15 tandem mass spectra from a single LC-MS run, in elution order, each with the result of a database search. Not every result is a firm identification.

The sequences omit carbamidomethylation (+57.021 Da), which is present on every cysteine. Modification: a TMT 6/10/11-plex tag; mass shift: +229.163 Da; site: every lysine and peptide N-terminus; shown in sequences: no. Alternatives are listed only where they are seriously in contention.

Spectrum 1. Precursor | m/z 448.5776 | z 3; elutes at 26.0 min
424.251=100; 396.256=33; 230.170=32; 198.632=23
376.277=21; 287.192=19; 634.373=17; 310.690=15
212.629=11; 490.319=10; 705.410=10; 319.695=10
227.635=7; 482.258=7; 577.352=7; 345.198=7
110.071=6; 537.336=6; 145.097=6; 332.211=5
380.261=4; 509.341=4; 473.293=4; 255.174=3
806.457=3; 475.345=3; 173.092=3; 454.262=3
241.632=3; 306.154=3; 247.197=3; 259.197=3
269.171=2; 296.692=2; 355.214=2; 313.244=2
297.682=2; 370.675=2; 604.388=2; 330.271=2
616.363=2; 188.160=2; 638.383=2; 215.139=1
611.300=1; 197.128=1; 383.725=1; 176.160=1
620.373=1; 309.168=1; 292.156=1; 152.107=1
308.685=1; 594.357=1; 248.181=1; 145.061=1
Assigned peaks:
110.071: imm(H)
230.170: intact tag
241.632: b2^2
306.154: b3^2
345.198: b1
370.675: b4^2
376.277: y1
454.262: a2
475.345: y2
482.258: b2
604.388: y3
611.300: b3
Possible sequences:
1. N[Deamidated]HEEEVK	leaning

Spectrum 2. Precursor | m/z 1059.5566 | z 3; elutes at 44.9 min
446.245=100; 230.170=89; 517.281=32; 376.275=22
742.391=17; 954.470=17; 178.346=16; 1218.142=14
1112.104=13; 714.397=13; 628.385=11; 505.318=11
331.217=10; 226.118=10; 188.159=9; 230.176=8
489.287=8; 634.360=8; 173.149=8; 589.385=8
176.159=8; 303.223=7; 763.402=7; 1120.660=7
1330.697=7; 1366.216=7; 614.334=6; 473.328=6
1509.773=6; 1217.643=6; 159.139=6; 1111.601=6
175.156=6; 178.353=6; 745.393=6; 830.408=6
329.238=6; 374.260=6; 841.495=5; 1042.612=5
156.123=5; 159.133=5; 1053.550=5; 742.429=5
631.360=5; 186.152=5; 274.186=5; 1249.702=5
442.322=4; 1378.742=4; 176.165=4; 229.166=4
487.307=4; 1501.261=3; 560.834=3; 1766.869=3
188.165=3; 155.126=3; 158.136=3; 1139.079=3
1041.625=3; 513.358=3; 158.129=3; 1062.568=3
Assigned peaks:
226.118: internal PQ
230.170: intact tag
303.223: a1
331.217: b1
376.275: y1
446.245: b2
487.307: y2-18
489.287: a3
505.318: y2
517.281: b3
560.834: y5^2
614.334: b4
634.360: y3
714.397: a5
742.391: b5
745.393: y4-18
763.402: y4
954.470: b7
1053.550: b8
1111.601: y12^2
1112.104: y12^2 13C
1120.660: y5
1217.643: y14^2
1218.142: y14^2 13C
1249.702: y6
1378.742: y7
Possible sequences:
1. TDAPQPDVKEEEEEKEEEK picked at isotope +1	confident
Mods: only the fixed ones
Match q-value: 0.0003
Order taken from the database: P6-D7, K9-E12

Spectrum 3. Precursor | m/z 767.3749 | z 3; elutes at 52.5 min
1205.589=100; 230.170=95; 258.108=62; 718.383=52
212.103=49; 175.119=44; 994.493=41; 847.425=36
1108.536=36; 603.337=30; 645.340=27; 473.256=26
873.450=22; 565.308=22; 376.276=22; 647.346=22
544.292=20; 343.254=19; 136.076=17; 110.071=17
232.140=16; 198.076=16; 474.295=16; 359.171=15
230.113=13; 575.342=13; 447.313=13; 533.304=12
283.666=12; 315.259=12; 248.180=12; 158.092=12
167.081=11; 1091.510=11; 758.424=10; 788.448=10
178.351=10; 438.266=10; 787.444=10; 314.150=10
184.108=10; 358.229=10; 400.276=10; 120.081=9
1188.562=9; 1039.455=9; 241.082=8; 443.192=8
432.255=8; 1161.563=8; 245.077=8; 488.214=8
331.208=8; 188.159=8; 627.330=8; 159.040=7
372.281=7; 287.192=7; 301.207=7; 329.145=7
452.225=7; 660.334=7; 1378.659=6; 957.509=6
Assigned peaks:
136.076: imm(Y)
158.092: y1-17
175.119: y1
230.170: intact tag
358.229: b1
452.225: y3
473.256: b2
544.292: b3
565.308: y4
627.330: b4-18
645.340: b4
758.424: b5
873.450: b6
Possible sequences:
1. QDATLDEEEDM[Oxidation]VIIYNR picked at isotope +1	fairly confident
Mods: oxidation on M11
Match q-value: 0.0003
Order taken from the database: E7-I13, Y15-N16

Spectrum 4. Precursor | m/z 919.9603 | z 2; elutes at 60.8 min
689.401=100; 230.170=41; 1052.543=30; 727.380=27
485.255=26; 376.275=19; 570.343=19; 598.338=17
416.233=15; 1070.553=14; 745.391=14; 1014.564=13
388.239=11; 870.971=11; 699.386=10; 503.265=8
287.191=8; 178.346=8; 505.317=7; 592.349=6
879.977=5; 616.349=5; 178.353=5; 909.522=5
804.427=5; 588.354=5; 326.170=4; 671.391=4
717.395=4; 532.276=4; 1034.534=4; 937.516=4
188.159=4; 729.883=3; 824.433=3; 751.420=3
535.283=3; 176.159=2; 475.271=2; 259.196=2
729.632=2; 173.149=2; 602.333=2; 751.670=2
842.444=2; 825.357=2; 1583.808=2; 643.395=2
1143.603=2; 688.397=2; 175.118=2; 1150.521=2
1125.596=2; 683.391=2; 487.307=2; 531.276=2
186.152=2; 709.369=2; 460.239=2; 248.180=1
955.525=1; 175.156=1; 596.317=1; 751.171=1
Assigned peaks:
230.170: intact tag
259.196: a1
287.191: b1
326.170: internal PLD
376.275: y1
388.239: a2
416.233: b2
485.255: b3-98
487.307: y2-18
505.317: y2
592.349: y3
598.338: b4-98
671.391: y4-18
689.401: y4
727.380: b5-98
804.427: y5
824.433: b6-98
825.357: b5
870.971: prec-98^2
937.516: b7-98
1014.564: y7
1052.543: b8-98
1125.596: y8-18
1143.603: y8
1150.521: b8
Possible sequences:
1. GES[Phospho]IEPLDPSEK	leaning

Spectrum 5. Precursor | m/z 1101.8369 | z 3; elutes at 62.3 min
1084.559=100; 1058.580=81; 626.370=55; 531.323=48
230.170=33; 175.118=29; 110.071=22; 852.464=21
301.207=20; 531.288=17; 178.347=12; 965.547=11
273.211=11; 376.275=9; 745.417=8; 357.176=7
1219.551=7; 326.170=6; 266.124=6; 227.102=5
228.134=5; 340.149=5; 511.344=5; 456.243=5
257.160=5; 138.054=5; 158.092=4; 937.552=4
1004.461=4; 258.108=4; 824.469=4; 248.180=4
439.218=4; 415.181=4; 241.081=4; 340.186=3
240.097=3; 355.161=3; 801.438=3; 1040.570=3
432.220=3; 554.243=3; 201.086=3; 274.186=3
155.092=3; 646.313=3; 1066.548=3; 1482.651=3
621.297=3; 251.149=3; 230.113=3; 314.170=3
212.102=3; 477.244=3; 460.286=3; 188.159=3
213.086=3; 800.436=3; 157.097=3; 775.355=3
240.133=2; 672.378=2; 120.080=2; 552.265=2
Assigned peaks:
110.071: imm(H)
120.080: imm(F)
158.092: y1-17
175.118: y1
230.170: intact tag
273.211: a1
301.207: b1
326.170: internal PLD
340.186: internal PEL
357.176: internal VQE
432.220: y3
477.244: internal PELH
511.344: b3
531.288: y4
552.265: internal PLDPE
626.370: b4
646.313: y5
775.355: y6
824.469: a6
852.464: b6
937.552: a7
965.547: b7
1004.461: y8
1219.551: y10
Possible sequences:
1. APLDPELHQESDMEFN[Deamidated]NTTQEDVQER picked at isotope +1	tentative
2. APLDPELHQESDMEFNNTTQEDVQER picked at isotope +2	doubtful
3. APLDPELHQ[Deamidated]ESDMEFNNTTQEDVQER picked at isotope +1	doubtful
The 1 Da shift has two readings: isotope or deamidation.

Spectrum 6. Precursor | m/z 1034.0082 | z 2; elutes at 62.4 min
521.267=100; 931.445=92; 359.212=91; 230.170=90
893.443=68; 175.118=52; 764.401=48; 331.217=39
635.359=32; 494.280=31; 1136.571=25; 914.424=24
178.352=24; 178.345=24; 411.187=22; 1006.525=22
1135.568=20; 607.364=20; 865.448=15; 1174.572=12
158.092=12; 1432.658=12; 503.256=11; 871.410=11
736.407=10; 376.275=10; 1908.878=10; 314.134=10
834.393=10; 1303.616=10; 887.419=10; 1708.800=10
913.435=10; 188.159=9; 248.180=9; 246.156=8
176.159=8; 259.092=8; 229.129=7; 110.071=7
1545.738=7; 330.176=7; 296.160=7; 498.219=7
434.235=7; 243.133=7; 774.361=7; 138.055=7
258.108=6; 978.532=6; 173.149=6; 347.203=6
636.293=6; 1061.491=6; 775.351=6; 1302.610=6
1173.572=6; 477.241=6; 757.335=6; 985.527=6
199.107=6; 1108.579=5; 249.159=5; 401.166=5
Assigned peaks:
158.092: y1-17
175.118: y1
199.107: internal PT
229.129: y2-17
230.170: intact tag
243.133: internal IE
246.156: y2
259.092: internal EE
296.160: internal PPT
314.134: internal PTD
330.176: y3-17
331.217: a1
347.203: y3
359.212: b1
401.166: internal PTDS
411.187: internal PPTD
434.235: y4
494.280: a2
498.219: internal PPTDS
503.256: y5-18
521.267: y5
607.364: a3
635.359: b3
636.293: y6
736.407: a4
764.401: b4
834.393: y8
865.448: a5
893.443: b5
913.435: y9-18
914.424: y9-17
931.445: y9
978.532: a6
1006.525: b6
1135.568: b7
1136.571: b7 13C
1173.572: y11
1174.572: y11 13C
1302.610: y12
1303.616: y12 13C
1545.738: b11
Possible sequences:
1. EYIEELEPPTDSSTAR picked at isotope +1	confident
Mods: only the fixed ones
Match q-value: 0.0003
Order taken from the database: Y2-I3, P9-T10

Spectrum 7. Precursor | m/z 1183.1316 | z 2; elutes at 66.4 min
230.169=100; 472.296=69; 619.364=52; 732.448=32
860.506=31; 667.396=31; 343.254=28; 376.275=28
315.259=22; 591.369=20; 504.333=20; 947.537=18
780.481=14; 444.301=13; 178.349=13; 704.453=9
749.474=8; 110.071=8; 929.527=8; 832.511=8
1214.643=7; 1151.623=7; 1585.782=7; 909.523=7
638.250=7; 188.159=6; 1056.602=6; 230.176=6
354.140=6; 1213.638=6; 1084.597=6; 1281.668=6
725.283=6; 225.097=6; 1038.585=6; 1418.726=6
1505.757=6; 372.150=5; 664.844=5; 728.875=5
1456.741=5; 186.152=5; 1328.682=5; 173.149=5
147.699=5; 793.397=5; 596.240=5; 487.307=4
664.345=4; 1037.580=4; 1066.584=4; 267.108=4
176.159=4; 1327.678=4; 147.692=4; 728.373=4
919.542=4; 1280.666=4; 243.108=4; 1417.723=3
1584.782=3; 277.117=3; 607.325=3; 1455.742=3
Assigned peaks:
110.071: imm(H)
225.097: internal SH
230.169: intact tag
243.108: internal NQ
267.108: internal HE
277.117: internal EF
315.259: a1
343.254: b1
354.140: internal SHE
372.150: internal ENQ
376.275: y1
444.301: a2
472.296: b2
487.307: y2-17
504.333: y2
591.369: a3
607.325: b8^2
619.364: b3
664.345: b9^2
664.844: b9^2 13C
667.396: y3
704.453: a4
728.373: b10^2
728.875: b10^2 13C
732.448: b4
780.481: y4
832.511: a5
860.506: b5
909.523: y5
919.542: a6
929.527: b6-18
947.537: b6
1037.580: y6
1038.585: y6 13C
1056.602: a7
1066.584: b7-18
1084.597: b7
1151.623: y7
1213.638: b8
1214.643: b8 13C
1280.666: y8
1281.668: y8 13C
1327.678: b9
1328.682: b9 13C
1417.723: y9
1418.726: y9 13C
1455.742: b10
1456.741: b10 13C
1584.782: b11
1585.782: b11 13C
Possible sequences:
1. IEFLQSHENQEIYQK picked at isotope +1	confident
Mods: only the fixed ones
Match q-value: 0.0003
Order taken from the database: none

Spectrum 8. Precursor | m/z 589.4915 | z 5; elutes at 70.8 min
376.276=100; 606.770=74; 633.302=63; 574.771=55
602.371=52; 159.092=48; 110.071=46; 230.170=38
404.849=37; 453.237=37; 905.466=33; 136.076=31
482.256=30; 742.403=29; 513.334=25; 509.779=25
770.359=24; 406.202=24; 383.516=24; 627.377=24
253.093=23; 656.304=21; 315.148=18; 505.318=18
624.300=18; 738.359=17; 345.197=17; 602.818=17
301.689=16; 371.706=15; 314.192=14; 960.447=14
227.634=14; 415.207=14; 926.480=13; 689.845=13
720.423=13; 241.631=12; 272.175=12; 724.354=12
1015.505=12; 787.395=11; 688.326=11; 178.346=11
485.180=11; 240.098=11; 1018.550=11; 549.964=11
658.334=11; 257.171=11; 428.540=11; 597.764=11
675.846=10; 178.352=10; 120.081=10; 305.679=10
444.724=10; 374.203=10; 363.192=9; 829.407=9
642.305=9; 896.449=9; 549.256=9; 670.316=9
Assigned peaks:
110.071: imm(H)
136.076: imm(Y)
159.092: imm(W)
230.170: intact tag
241.631: b2^2
253.093: internal HD
257.171: y2^2
305.679: y3-17^2
314.192: y3^2
315.148: b3^2
345.197: b1
363.192: y4-17^2
371.706: y4^2
376.276: y1
404.849: b8^3
406.202: b5-18^2
415.207: b5^2
444.724: y5-17^2
453.237: y5^2
482.256: b2
485.180: internal TMHD
509.779: y6^2
513.334: y2
549.256: b7^2
597.764: b8-18^2
602.818: y7^2
606.770: b8^2
627.377: y3
642.305: b14^3
656.304: b9^2
658.334: y8-17^2
742.403: y4
770.359: b11^2
829.407: b5
896.449: b6-64
905.466: y5
960.447: b6
1018.550: y6
Possible sequences:
1. DHM[Oxidation]VTMHDVLDAQWLYDNHK picked at isotope +1	confident
Mods: oxidation on M3
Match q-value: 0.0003
Order taken from the database: V4-T5, L10-D11, A12-Q13

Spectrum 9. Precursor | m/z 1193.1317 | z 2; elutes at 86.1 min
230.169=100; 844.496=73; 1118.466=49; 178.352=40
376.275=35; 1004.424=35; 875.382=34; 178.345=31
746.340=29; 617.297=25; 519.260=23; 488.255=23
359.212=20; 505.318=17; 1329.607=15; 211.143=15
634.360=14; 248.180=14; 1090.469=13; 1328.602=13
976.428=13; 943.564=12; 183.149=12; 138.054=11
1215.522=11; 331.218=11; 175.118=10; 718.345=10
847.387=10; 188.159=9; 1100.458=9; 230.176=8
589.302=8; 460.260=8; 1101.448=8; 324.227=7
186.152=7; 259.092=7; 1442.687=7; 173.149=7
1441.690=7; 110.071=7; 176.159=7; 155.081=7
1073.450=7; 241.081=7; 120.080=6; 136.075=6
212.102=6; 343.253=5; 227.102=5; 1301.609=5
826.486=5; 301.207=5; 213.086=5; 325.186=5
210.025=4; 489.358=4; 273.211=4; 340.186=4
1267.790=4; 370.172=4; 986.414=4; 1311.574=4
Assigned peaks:
183.149: internal PL-28
211.143: internal PL
212.102: internal NP
230.169: intact tag
241.081: internal EE-18
259.092: internal EE
324.227: internal PLL
325.186: internal NPL
331.218: a1
340.186: internal PLE
359.212: b1
376.275: y1
460.260: a2
488.255: b2
505.318: y2
589.302: a3
617.297: b3
634.360: y3
718.345: a4
746.340: b4
826.486: y5-18
844.496: y5
847.387: a5
875.382: b5
943.564: y6
976.428: a6
986.414: b6-18
1004.424: b6
1090.469: a7
1100.458: b7-18
1101.448: b7-17
1118.466: b7
1215.522: b8
1311.574: b9-17
1328.602: b9
1329.607: b9 13C
1441.690: b10
1442.687: b10 13C
Possible sequences:
1. EEEEEENPLLVPLEEK picked at isotope +1	confident
Mods: only the fixed ones
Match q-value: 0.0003
Order taken from the database: P12-L13

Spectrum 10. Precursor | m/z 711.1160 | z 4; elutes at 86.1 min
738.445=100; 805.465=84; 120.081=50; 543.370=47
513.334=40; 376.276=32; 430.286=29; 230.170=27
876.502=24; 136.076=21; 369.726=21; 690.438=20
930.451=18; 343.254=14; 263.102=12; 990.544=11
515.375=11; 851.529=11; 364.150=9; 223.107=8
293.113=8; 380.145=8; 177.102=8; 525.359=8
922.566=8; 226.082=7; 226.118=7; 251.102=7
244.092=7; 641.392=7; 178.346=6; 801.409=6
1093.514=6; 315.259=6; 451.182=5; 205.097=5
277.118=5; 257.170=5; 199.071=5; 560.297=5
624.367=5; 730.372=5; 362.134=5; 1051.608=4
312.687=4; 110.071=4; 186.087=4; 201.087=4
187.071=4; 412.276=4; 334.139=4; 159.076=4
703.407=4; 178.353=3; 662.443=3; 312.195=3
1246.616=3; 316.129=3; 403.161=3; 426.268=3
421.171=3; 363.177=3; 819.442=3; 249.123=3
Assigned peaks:
110.071: imm(H)
120.081: imm(F)
136.076: imm(Y)
159.076: internal DA-28
177.102: internal GF-28
186.087: internal AN
187.071: internal DA
201.087: internal EA
205.097: internal GF
223.107: internal SY-28
226.082: internal NE-18
226.118: internal PQ
230.170: intact tag
244.092: internal NE
249.123: internal FE-28
251.102: internal SY
257.170: y2^2
263.102: internal FD
277.118: internal FE
293.113: internal YE
312.687: y3-17^2
315.259: a1
334.139: internal FDA
343.254: b1
362.134: internal ESY-18
363.177: internal PQH
364.150: internal FES
369.726: y4^2
376.276: y1
380.145: internal ESY
412.276: b2-18
421.171: internal ESGF
426.268: y5^2
430.286: b2
451.182: internal SYEA
513.334: y2
515.375: a3
525.359: b3-18
543.370: b3
624.367: y3-17
641.392: y3
662.443: a4
690.438: b4
738.445: y4
805.465: b5
851.529: y5
876.502: b6
922.566: y6
990.544: b7
1051.608: y7
1246.616: b10-17
Possible sequences:
1. LSIFDANESGFESYEALPQHK picked at isotope +1	confident
Mods: only the fixed ones
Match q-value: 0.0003
Order taken from the database: E8-Y14

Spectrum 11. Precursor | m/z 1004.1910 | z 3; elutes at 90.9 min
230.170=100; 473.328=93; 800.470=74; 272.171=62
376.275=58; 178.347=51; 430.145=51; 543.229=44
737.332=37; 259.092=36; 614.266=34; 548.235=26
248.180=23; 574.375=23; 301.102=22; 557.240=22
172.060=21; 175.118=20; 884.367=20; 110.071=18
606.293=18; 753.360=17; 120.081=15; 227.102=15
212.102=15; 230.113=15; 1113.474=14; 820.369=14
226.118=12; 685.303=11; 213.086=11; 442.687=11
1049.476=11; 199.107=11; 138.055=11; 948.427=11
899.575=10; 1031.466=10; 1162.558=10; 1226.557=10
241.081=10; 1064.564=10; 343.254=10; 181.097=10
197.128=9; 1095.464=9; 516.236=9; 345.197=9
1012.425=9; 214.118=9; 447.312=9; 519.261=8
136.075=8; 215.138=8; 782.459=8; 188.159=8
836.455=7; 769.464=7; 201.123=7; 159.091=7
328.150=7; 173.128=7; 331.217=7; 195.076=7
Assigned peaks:
230.170: intact tag
328.150: internal PET
345.197: b1
376.275: y1
473.328: y2
519.261: b3
574.375: y3
606.293: b4
737.332: b5
782.459: y5-18
800.470: y5
820.369: b6-64
884.367: b6
948.427: b7-64
1012.425: b7
1049.476: b8-64
1095.464: b8-18
1113.474: b8
1162.558: b9-64
1226.557: b9
Possible sequences:
1. DSSSMM[Oxidation]QTLLTVTQNVEVPETPK picked at isotope +1	fairly confident
Mods: oxidation on M6
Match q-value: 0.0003
Order taken from the database: L10-V18, P19-E20

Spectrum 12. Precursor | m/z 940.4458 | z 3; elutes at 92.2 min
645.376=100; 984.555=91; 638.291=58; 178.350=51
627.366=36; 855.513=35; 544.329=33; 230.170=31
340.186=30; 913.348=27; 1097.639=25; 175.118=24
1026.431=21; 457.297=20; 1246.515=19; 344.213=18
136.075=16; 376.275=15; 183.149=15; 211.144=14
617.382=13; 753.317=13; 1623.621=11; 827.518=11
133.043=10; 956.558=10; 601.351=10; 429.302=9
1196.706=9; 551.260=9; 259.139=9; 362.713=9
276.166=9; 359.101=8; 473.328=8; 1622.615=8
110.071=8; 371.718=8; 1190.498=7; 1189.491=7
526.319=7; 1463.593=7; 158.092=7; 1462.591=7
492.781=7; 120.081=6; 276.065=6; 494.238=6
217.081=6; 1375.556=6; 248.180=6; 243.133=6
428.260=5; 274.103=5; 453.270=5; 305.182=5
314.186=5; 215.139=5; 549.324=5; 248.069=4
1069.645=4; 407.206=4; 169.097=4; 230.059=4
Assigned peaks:
133.043: imm(C(cam))
136.075: imm(Y)
158.092: y1-17
175.118: y1
183.149: internal PL-28
211.144: internal PL
215.139: internal LE-28
217.081: internal SE
230.059: internal CS-18
230.170: intact tag
243.133: internal LE
248.069: internal CS
259.139: y2-17
274.103: internal SEG
276.065: internal CD
276.166: y2
340.186: internal PLE
344.213: b1
407.206: y3
429.302: a2
453.270: internal PLEL
457.297: b2
494.238: y4
526.319: b3-18
544.329: b3
551.260: y5
617.382: a4
627.366: b4-18
638.291: y6
645.376: b4
753.317: y7
827.518: a6
855.513: b6
913.348: y8
956.558: a7
984.555: b7
1026.431: y9
1069.645: a8
1097.639: b8
1189.491: y10
1190.498: y10 13C
1196.706: b9
1246.515: y11
1375.556: y12
1462.591: y13
1463.593: y13 13C
1622.615: y14
1623.621: y14 13C
Possible sequences:
1. NLSTPLELVCSEGYLCDSGSMTR picked at isotope +1	confident
Mods: only the fixed ones
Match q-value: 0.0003
Order taken from the database: P5-L6

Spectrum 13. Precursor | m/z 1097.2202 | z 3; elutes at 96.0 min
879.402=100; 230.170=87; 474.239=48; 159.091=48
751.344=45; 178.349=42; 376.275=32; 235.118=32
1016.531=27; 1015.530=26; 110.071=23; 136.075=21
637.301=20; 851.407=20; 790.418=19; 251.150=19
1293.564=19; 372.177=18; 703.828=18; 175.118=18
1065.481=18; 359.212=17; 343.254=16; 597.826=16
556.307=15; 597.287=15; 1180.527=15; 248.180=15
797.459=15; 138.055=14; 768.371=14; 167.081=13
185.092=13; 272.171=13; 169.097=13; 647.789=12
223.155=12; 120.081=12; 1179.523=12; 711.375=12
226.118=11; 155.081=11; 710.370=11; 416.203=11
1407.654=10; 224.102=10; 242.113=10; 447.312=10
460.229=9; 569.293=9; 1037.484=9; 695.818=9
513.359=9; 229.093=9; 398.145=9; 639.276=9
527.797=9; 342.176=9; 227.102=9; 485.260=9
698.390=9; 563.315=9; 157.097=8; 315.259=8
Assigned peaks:
110.071: imm(H)
136.075: imm(Y)
159.091: imm(W)
224.102: internal GPS-18
226.118: internal PGA
230.170: intact tag
242.113: internal GPS
342.176: internal NNL
359.212: b1
372.177: internal PHH
460.229: internal PGAPH
474.239: b2
485.260: internal PHHL
556.307: y5
597.287: internal PGAPHH
637.301: b3
751.344: b4
790.418: y7
851.407: a5
879.402: b5
1015.530: y10
1016.531: y10 13C
1037.484: a6
1065.481: b6
1179.523: b7
1180.527: b7 13C
1293.564: b8
Possible sequences:
1. EDYNQWNNLIEGIGPSLTPGAPHHLSSL picked at isotope +1	fairly confident
Mods: only the fixed ones
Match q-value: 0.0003
Order taken from the database: L9-T18, P19-A21, P22-H23, H24-L28

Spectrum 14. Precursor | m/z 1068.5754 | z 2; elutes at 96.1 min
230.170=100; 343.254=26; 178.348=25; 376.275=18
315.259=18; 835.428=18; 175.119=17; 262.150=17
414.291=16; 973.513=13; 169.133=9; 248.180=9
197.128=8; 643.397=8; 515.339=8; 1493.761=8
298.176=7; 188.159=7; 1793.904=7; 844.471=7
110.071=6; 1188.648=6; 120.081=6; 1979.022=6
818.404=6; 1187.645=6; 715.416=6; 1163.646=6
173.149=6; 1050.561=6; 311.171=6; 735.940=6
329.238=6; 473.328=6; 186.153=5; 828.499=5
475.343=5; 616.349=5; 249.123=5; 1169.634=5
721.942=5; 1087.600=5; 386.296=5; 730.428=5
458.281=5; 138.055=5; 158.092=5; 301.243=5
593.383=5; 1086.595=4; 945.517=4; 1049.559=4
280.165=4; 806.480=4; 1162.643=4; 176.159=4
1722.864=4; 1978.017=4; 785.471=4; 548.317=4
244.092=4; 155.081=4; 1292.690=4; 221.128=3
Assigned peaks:
120.081: imm(F)
158.092: y1-17
175.119: y1
230.170: intact tag
262.150: y2
280.165: internal PVT-18
298.176: internal PVT
315.259: a1
343.254: b1
386.296: a2
414.291: b2
515.339: b3
643.397: b4
730.428: b5
818.404: y7-17
835.428: y7
844.471: b6
945.517: a7
973.513: b7
1049.559: y9
1050.561: y9 13C
1086.595: b8
1087.600: b8 13C
1162.643: y10
1163.646: y10 13C
1169.634: b9-18
1187.645: b9
1188.648: b9 13C
Possible sequences:
1. LATQSNEITIPVTFESR picked at isotope +1	leaning

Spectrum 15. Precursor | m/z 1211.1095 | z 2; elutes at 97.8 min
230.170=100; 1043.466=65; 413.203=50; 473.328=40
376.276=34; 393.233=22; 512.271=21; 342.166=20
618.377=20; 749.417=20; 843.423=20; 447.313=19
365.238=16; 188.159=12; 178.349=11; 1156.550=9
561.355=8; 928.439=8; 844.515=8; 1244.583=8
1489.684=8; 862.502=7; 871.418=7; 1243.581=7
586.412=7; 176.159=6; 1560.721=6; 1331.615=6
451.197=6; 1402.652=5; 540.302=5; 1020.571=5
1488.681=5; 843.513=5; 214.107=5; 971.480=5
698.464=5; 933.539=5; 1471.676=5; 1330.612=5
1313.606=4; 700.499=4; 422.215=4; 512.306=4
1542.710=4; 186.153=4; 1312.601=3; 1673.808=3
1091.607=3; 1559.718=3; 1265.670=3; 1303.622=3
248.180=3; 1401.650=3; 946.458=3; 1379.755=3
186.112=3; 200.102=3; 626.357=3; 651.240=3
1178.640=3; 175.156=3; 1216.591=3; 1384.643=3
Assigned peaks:
230.170: intact tag
365.238: a1
376.276: y1
393.233: b1
447.313: y2
512.306: a2
540.302: b2
561.355: y3
618.377: y4
749.417: y5
843.423: a5
862.502: y6
871.418: b5
928.439: b6
933.539: y7
1020.571: y8
1043.466: b7
1091.607: y9
1156.550: b8
1178.640: y10
1243.581: b9
1244.583: b9 13C
1265.670: y11
1312.601: b10-18
1313.606: b10-18 13C
1330.612: b10
1331.615: b10 13C
1401.650: b11
1488.681: b12
1489.684: b12 13C
1559.718: b13
1560.721: b13 13C
Possible sequences:
1. YFD[Dehydrated]SFGDLSSASAIMGNAK	leaning
2. YFDSFGD[Dehydrated]LSSASAIMGNAK	doubtful
3. YFDS[Dehydrated]FGDLSSASAIMGNAK	doubtful
The fragments leave the site open.

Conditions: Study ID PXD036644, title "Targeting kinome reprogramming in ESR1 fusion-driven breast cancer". Organisms in this study: Homo sapiens and Mus musculus. Conditions of this sample: material: patient-derived xenograft tumor; clinical group: ER-positive breast cancer; fraction: 04. Protein cleavage by trypsin. Acquisition details: instrument LTQ Orbitrap, fragmentation HCD.